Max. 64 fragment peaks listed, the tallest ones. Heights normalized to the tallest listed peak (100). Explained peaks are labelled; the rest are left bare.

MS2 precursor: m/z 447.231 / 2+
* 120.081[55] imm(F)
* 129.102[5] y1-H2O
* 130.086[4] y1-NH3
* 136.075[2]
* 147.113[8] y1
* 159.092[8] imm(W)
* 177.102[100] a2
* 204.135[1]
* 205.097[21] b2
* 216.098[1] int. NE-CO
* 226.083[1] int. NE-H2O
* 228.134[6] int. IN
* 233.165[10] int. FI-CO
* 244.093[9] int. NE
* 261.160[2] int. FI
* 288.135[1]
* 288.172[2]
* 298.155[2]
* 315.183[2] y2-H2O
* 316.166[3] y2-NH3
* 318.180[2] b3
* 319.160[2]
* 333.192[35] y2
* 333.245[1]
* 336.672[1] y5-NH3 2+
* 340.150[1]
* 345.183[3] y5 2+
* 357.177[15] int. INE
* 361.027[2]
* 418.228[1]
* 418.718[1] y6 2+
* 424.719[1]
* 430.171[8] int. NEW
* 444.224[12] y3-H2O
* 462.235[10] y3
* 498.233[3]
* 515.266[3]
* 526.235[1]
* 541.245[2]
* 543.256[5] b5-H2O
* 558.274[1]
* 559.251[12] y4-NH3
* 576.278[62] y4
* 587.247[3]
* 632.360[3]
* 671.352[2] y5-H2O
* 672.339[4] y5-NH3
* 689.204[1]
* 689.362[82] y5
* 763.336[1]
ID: GFINEWK (almost certain)
Theoretical neutral mass: 892.4443 Da
Share of listed intensity explained: 93%
Bonds covered: 6 of 6
Organism: Cellulophaga lytica
Neutral mass: 892.447 Da
Order not fixed by the main ion series: none

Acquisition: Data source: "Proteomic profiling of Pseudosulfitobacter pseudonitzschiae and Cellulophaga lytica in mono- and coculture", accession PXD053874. Species in the dataset: Cellulophaga lytica and Pseudosulfitobacter pseudonitzschiae. Conditions of this sample: material: cells from agar colonies; medium: RMAR agar (1.2% agar). The protease here was trypsin. For these measurements the instrument was Orbitrap Exploris 480 and fragmentation was done by HCD.